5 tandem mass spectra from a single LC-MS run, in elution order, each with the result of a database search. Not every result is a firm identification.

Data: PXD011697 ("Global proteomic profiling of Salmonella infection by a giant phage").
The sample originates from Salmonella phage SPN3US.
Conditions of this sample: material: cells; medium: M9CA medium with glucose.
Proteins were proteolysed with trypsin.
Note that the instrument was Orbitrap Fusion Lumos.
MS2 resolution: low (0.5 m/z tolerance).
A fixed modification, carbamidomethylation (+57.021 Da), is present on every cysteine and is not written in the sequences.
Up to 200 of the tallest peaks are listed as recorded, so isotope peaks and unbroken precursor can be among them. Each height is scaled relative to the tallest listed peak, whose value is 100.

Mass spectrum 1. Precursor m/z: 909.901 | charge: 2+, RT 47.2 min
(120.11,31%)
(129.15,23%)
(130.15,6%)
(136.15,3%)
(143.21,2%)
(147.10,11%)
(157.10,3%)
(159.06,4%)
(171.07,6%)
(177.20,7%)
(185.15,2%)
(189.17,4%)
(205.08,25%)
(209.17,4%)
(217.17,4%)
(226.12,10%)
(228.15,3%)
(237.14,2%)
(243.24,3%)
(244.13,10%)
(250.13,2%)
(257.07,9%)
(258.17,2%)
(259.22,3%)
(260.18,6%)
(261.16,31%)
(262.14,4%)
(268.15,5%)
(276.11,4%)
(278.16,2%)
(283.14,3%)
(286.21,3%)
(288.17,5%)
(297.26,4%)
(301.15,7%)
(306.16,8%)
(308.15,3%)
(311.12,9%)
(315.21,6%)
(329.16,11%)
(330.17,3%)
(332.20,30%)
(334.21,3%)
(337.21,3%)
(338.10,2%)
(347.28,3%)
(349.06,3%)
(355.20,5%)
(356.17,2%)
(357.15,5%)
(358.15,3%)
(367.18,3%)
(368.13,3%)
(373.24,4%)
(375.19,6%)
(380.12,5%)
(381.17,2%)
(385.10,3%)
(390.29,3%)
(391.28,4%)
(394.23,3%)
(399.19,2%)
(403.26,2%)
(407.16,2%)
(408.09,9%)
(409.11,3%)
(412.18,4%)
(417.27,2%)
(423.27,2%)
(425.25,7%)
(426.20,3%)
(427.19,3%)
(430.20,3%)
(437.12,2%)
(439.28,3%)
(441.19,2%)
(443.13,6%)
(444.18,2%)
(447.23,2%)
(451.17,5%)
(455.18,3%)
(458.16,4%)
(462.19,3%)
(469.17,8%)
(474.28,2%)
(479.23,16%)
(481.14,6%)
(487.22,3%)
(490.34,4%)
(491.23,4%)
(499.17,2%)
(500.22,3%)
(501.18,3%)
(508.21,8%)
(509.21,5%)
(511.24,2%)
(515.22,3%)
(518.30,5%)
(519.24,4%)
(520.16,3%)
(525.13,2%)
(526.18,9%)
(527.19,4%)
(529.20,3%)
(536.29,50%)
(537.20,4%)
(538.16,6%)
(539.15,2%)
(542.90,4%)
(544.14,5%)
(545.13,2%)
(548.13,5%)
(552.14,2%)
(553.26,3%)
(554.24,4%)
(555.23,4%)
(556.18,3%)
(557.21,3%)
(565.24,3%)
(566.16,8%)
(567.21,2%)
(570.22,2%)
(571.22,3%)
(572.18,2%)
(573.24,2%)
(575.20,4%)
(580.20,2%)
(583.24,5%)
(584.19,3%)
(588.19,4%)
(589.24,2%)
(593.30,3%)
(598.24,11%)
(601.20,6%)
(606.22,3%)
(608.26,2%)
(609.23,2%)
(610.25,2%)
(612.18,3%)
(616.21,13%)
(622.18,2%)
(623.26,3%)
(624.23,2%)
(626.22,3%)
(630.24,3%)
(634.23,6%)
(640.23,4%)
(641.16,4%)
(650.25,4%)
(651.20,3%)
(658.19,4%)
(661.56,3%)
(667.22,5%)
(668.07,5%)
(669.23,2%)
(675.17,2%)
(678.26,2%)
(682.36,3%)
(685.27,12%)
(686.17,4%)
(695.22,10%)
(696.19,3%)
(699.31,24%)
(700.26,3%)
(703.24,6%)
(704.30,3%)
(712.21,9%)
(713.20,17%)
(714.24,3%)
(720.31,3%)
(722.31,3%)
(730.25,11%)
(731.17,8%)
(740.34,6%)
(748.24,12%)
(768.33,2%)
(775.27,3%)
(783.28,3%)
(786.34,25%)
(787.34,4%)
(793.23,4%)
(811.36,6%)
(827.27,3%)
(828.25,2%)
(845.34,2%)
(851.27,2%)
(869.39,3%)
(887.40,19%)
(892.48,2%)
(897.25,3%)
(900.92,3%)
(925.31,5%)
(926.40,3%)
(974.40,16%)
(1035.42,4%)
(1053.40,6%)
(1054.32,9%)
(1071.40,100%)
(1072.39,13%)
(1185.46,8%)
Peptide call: FGTSN[Ammonia-loss]GSNPSTSYGFANK
Chance of being right: 70%
Alternatives: another sequence or form (30%)
Peaks accounted for: y1-H2O (129.15); y1 (147.10); b2 (205.08); y2-NH3 (244.13); y2 (261.16); a3 (278.16); b3 (306.16); y3 (332.20); b4-H2O (375.19); y4 (479.23); b6-H2O (529.20); y5 (536.29); y5 13C (537.20); a7 (606.22); b7-H2O (616.21); b7 (634.23); y6 (699.31); y6 13C (700.26); a8 (720.31); b8-H2O (730.25); b8 (748.24); y7 (786.34); y7 13C (787.34); b9 (845.34); y8 (887.40); y9 (974.40); y10 (1071.40); y10 13C (1072.39); y11 (1185.46)

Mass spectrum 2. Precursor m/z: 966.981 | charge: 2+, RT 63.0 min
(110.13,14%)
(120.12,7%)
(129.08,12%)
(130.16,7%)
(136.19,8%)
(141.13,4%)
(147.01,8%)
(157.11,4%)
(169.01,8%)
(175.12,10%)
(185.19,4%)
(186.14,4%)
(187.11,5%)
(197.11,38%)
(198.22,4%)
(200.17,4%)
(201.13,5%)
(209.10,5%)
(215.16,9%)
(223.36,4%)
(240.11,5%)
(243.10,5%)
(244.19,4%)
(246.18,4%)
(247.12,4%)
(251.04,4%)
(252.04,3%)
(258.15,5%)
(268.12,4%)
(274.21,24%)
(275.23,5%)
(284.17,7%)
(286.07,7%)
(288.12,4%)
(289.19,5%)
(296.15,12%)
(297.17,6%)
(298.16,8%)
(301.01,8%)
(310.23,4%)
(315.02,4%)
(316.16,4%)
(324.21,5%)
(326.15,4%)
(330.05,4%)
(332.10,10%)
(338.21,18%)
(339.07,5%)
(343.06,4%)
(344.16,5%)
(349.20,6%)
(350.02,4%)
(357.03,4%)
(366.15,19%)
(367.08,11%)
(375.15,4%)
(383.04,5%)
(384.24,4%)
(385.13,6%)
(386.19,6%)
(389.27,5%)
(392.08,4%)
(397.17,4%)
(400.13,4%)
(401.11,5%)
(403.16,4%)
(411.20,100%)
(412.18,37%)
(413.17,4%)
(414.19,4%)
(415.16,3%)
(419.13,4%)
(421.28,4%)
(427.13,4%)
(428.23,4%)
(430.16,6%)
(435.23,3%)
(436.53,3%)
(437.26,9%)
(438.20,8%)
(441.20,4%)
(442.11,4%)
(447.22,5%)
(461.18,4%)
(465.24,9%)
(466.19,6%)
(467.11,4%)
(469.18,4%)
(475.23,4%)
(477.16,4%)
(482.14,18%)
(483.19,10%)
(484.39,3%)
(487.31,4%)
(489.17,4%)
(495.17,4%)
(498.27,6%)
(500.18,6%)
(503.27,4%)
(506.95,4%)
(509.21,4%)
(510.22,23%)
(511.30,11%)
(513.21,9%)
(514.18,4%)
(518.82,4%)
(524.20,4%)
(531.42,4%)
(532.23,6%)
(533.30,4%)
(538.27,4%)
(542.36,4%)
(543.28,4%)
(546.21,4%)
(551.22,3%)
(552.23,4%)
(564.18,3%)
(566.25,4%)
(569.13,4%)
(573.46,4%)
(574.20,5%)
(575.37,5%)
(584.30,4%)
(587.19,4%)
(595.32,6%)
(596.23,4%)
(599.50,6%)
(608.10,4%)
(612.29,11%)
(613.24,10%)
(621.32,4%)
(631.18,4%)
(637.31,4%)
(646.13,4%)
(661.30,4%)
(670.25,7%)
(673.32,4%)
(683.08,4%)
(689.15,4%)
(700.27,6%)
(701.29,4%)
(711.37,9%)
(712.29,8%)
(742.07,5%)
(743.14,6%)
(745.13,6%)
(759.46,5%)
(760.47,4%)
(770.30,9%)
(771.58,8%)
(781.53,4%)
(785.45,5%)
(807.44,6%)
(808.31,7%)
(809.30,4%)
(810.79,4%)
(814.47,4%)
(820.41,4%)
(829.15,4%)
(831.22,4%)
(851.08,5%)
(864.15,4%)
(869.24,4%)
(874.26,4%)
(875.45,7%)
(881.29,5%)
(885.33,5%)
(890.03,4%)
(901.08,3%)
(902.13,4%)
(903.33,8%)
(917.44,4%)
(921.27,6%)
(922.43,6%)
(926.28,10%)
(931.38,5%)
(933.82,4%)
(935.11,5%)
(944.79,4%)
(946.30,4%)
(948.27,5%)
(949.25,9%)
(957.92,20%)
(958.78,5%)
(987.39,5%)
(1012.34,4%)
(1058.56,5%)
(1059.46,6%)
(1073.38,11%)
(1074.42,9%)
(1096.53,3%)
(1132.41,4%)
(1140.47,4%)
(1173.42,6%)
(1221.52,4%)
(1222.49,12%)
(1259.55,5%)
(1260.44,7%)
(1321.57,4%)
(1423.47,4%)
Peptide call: NGGHVFVYHLSFGQDVR at M+1
Chance of being right: 99%
Alternatives: n/a
Peaks accounted for: immonium H (110.13); immonium F (120.12); y1-H2O (157.11); y1 (175.12); a3 (201.13); y2 (274.21); a4 (338.21); b4-NH3 (349.20); b4 (366.15); y3 (389.27); a5 (437.26); b5-H2O (447.22); b5 (465.24); y5 (574.20); a6 (584.30); b6-NH3 (595.32); b6 (612.29); b7 (711.37); y7 (808.31); y7 13C (809.30); y9 (1058.56)

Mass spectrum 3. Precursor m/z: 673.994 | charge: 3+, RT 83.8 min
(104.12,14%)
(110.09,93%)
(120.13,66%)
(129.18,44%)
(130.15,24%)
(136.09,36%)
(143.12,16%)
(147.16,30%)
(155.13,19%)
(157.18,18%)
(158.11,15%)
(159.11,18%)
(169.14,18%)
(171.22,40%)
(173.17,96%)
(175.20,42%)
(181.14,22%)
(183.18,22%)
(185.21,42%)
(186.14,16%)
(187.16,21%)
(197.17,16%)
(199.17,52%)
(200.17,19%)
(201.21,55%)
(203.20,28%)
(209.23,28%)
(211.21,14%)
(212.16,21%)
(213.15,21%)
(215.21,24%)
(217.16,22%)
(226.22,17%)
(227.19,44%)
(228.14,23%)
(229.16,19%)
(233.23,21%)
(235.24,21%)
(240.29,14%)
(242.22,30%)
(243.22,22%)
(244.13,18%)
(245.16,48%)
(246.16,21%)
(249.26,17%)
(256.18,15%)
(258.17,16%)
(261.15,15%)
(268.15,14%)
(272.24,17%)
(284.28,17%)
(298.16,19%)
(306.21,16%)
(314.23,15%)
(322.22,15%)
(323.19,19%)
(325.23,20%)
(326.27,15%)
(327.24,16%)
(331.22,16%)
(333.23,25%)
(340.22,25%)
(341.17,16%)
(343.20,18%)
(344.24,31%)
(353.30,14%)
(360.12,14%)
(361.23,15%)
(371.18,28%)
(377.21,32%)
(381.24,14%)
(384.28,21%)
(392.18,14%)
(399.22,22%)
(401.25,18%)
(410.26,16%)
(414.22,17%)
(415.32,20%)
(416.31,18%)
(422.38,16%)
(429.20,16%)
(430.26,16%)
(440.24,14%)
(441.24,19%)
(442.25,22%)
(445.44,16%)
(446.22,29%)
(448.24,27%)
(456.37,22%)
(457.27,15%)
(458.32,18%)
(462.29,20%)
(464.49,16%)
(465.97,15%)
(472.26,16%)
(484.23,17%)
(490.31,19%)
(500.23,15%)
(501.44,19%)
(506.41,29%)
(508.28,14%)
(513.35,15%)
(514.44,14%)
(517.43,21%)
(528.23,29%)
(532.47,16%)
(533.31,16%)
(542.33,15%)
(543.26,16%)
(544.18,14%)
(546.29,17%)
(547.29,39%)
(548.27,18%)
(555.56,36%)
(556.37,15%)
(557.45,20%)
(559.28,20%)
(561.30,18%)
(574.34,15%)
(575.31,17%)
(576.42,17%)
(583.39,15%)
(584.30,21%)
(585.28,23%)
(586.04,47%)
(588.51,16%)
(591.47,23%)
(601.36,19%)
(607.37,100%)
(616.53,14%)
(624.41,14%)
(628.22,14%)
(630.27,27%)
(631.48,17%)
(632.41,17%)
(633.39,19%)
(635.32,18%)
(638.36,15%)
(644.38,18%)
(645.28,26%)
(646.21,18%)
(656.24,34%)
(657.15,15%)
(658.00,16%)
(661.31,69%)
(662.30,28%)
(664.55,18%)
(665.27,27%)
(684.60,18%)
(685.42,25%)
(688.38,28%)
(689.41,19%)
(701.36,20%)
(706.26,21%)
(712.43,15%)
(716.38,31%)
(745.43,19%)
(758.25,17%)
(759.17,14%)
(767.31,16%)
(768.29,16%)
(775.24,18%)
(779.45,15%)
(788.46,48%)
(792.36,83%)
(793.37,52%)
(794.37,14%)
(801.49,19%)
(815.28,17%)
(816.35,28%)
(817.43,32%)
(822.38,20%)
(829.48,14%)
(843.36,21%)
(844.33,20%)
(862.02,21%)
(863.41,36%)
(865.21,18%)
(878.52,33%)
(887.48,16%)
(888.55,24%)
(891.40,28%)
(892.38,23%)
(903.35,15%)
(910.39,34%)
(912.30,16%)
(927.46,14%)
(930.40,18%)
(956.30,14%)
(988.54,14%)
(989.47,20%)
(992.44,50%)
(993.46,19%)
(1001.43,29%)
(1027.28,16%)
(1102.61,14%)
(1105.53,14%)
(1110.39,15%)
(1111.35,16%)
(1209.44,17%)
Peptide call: VVGDHMGM[Oxidation]LATVMNGLAMR at M+1
Chance of being right: 70%
Alternatives: VVGDHM[Oxidation]GMLATVMNGLAMR at M+1 (25%)
Localization is not certain.
Peaks accounted for for the leading candidate: immonium M (104.12); immonium H (110.09); a2 (171.22); y1 (175.20); b2-H2O (181.14); b2 (199.17); b3 (256.18); y2 (306.21); b4 (371.18); y3 (377.21); y4-H2O (472.26); y4 (490.31); b5 (508.28); y10^2 (532.47); y5 (547.29); y5 13C (548.27); y6 (661.31); y7 (792.36); y7 13C (793.37); b8 (843.36); y8 (891.40); y9 (992.44); y9 13C (993.46)

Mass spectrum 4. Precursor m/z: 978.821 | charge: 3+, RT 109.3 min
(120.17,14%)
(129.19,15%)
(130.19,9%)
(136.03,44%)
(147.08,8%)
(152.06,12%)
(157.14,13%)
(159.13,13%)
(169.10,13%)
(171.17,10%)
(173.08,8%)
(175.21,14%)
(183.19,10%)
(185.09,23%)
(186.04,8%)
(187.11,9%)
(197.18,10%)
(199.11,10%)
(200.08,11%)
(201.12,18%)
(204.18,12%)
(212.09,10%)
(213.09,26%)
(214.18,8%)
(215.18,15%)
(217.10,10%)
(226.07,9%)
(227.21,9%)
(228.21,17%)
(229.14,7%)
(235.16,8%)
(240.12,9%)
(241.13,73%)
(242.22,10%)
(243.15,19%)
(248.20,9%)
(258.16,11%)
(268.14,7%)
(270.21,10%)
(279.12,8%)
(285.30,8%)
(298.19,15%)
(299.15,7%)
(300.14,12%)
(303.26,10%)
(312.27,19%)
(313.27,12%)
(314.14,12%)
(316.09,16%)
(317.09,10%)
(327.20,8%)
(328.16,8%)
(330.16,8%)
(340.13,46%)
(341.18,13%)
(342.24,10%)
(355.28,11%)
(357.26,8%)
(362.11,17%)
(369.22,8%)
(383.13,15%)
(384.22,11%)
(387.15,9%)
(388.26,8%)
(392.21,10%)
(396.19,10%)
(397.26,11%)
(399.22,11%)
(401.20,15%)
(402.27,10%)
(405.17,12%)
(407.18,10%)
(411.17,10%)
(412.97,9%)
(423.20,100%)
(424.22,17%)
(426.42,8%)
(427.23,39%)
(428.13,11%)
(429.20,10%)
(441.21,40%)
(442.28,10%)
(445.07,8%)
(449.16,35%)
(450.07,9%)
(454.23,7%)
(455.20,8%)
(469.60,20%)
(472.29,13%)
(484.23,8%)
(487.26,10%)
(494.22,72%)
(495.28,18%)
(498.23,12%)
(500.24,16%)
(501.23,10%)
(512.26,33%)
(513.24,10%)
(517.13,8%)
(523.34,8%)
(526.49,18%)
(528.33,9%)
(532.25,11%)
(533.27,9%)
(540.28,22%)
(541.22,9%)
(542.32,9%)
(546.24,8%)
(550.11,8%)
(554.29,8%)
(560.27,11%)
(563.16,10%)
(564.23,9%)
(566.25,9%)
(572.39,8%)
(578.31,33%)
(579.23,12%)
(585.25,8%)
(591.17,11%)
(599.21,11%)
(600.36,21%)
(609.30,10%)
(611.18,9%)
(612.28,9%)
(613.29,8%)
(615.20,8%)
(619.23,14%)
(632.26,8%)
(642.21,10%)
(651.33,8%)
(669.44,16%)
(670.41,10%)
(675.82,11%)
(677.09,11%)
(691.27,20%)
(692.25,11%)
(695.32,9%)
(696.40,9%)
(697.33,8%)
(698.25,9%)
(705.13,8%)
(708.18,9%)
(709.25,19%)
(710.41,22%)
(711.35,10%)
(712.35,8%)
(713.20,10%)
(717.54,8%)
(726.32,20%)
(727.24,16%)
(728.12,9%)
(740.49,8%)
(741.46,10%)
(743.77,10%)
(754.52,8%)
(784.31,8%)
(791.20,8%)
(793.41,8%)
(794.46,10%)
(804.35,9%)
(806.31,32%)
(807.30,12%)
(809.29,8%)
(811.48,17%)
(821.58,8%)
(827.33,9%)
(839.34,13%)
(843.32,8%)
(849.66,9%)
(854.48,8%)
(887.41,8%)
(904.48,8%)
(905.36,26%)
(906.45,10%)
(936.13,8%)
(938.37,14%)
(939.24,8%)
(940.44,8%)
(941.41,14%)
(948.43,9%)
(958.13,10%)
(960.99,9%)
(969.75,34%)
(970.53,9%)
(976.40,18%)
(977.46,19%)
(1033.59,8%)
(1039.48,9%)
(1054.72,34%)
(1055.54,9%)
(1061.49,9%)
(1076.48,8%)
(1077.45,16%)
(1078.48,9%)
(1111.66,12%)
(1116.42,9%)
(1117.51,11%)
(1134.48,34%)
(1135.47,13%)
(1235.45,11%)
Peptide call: [Delta:H(2)C(2)]-VDVTAPSLEIEGLYDATGTAVDIESGTGK
Chance of being right: 90%
Alternatives: n/a
Peaks accounted for: immonium Y (136.03); y1 (147.08); a2 (213.09); b2 (241.13); b3 (340.13); y4 (362.11); b4-H2O (423.20); b4-H2O 13C (424.22); b4 (441.21); b4 13C (442.28); y5 (449.16); y5 13C (450.07); b5-H2O (494.22); b5-H2O 13C (495.28); b5 (512.26); b5 13C (513.24); y6 (578.31); y6 13C (579.23); b6 (609.30); y7 (691.27); y7 13C (692.25); y8 (806.31); y8 13C (807.30); b8 (809.29); y9-H2O (887.41); y9 (905.36); y9 13C (906.45); b9 (938.37); b9 13C (939.24); y10 (976.40); y11 (1077.45); y11 13C (1078.48); y12-NH3 (1117.51); y12 (1134.48); y12 13C (1135.47)

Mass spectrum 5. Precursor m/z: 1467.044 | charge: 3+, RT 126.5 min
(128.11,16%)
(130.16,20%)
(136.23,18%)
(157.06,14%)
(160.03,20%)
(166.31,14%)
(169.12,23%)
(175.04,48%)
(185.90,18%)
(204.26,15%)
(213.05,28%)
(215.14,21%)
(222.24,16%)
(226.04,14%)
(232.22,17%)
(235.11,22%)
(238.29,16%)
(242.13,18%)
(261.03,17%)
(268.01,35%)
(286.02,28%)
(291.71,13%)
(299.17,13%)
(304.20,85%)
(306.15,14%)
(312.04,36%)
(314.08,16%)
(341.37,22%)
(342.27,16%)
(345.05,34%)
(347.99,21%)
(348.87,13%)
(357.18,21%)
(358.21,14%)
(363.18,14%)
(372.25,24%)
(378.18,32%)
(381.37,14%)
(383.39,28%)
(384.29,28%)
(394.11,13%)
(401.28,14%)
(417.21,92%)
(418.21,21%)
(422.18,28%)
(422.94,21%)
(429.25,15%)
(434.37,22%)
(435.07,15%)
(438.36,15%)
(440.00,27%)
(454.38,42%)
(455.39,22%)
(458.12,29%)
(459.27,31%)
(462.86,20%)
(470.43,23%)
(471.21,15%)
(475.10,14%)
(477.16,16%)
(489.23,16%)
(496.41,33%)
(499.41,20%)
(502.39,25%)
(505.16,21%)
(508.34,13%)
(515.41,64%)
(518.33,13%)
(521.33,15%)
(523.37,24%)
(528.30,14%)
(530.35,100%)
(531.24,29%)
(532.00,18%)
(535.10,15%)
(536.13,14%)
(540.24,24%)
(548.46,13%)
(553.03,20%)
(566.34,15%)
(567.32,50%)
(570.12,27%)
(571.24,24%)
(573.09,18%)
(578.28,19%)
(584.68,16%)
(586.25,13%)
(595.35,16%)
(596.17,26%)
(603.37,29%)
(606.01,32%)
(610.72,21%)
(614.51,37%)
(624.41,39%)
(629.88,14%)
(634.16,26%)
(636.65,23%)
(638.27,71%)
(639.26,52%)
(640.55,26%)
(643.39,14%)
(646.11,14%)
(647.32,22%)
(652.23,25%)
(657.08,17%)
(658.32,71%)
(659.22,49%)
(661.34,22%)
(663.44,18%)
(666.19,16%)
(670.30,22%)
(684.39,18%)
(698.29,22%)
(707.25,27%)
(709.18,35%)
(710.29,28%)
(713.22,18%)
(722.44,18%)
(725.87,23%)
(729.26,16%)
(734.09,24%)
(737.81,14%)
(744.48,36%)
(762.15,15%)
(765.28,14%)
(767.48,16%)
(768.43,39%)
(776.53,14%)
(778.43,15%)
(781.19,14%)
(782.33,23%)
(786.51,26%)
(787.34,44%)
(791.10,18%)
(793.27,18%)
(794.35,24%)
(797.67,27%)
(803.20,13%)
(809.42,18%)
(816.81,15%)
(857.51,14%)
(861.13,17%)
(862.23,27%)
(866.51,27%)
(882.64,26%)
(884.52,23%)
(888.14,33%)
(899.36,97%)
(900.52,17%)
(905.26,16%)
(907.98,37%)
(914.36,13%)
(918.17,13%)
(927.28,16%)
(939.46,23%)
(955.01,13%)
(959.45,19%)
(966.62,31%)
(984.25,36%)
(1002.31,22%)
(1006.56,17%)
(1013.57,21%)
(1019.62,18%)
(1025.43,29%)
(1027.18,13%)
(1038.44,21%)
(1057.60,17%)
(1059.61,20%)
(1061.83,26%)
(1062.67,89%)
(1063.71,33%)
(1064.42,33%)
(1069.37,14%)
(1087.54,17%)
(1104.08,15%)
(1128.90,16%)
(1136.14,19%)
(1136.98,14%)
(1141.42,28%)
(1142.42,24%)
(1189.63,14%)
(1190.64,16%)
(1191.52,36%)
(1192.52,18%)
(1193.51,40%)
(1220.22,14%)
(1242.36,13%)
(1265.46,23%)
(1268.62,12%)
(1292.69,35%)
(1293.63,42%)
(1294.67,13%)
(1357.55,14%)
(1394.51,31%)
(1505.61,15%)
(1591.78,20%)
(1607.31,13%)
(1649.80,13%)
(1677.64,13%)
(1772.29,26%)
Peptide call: APVWLAAQNSLNQLSEQCGEEFTSSQEVTEYLQQLLER at M+3
Chance of being right: 95%
Alternatives: n/a
Peaks accounted for: immonium Y (136.23); b2 (169.12); y1 (175.04); b3 (268.01); y2 (304.20); y3 (417.21); y3 13C (418.21); b4 (454.38); y4 (530.35); y4 13C (531.24); b5 (567.32); b6 (638.27); y5 (658.32); y6 (786.51); y7 (899.36); y7 13C (900.52); b10 (1038.44); y8 (1062.67); y8 13C (1063.71); y9 (1191.52); y9 13C (1192.52); y20^2 (1193.51); y10 (1292.69)